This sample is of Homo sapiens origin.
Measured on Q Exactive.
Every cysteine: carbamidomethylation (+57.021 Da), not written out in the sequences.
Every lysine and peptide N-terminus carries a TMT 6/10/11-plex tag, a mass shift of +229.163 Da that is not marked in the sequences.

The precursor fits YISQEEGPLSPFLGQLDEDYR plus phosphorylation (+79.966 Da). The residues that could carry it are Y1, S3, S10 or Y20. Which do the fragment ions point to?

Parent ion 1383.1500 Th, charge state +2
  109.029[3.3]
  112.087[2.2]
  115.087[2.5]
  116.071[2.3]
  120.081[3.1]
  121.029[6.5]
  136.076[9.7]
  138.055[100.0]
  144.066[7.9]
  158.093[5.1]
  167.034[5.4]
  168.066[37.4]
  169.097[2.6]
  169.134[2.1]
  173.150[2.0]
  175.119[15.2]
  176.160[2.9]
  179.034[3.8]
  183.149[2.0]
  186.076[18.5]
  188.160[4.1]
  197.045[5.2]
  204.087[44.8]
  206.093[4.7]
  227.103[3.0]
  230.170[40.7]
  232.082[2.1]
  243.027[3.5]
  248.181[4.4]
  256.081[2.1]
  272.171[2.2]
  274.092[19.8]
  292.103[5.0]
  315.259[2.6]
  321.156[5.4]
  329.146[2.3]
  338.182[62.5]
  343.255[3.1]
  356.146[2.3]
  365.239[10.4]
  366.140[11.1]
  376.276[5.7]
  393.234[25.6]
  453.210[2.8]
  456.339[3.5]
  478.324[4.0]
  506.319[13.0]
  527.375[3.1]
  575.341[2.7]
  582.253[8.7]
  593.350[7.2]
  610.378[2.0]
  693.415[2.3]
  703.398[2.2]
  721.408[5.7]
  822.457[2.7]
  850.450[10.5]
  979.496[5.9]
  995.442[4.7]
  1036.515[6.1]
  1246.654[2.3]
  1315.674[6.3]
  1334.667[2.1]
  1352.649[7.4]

S10 accounts for b3 at 593.350, b5 at 850.450 and b7 at 1036.515, which S3 cannot do. Putting the modification on S10 matches b1 at 393.234, b2 at 506.319 and b5 at 850.450; putting it on Y1 does not. It is S10, and not Y20, that fits y2 at 338.182, y4 at 582.253 and y11 at 1352.649. The modified residue is S10: YISQEEGPLS(ph)PFLGQLDEDYR.

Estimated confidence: 99%
Fragment annotation: immonium R-17 = 112.087, immonium F = 120.081, immonium Y = 136.076, y1-17 = 158.093, y1 = 175.119, whole tag = 230.170, y2-17 = 321.156, y2 = 338.182, a1 = 365.239, b1 = 393.234, y3 = 453.210, a2 = 478.324, b2 = 506.319, b3-18 = 575.341, y4 = 582.253, b3 = 593.350, a4 = 693.415, b4-18 = 703.398, b4 = 721.408, a5 = 822.457, b5 = 850.450, b6 = 979.496, y8 = 995.442, b7 = 1036.515, b9 = 1246.654, b10-98 = 1315.674, y11 = 1352.649